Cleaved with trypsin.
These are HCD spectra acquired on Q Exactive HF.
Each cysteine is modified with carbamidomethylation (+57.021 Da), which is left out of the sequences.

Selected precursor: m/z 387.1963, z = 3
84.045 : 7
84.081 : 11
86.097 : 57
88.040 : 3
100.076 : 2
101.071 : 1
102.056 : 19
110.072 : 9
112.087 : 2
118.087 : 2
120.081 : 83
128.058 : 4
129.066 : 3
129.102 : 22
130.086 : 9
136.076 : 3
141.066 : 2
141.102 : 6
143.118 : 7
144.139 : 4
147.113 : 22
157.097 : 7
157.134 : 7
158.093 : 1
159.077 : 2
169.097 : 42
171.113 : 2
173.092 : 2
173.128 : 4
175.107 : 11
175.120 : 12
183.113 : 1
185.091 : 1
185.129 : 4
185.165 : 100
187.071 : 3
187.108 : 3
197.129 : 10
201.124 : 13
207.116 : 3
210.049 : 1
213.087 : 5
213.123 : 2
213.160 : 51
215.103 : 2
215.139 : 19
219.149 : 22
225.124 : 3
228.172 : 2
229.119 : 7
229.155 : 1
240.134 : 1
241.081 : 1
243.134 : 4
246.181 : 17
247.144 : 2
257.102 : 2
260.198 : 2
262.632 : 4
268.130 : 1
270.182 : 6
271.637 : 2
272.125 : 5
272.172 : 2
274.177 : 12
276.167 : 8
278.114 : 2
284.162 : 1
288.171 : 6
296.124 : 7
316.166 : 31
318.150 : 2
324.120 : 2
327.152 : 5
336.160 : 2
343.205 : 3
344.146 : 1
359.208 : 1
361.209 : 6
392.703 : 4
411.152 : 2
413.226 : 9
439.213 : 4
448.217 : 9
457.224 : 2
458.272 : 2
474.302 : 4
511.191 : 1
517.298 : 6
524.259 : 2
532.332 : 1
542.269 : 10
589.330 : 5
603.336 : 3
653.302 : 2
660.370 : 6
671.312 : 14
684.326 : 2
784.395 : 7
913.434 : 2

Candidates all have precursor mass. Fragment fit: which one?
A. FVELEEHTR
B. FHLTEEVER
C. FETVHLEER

It's A: FVELEEHTR.

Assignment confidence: secure
Annotation: imm. E-H2O (84.045) | imm. L/I (86.097) | imm. E (102.056) | imm. H (110.072) | imm. R-NH3 (112.087) | imm. F (120.081) | y1-NH3+ (158.093) | y1+ (175.120) | y3++ (207.116) | a2+ (219.149) | b2+ (247.144) | y4-H2O++ (262.632) | y4++ (271.637) | y2+ (276.167) | y5-H2O++ (327.152) | y5++ (336.160) | y6++ (392.703) | y3+ (413.226) | y7-H2O++ (448.217) | y7++ (457.224) | y4-H2O+ (524.259) | y4+ (542.269) | y5-H2O+ (653.302) | y5+ (671.312) | y6+ (784.395) | y7+ (913.434)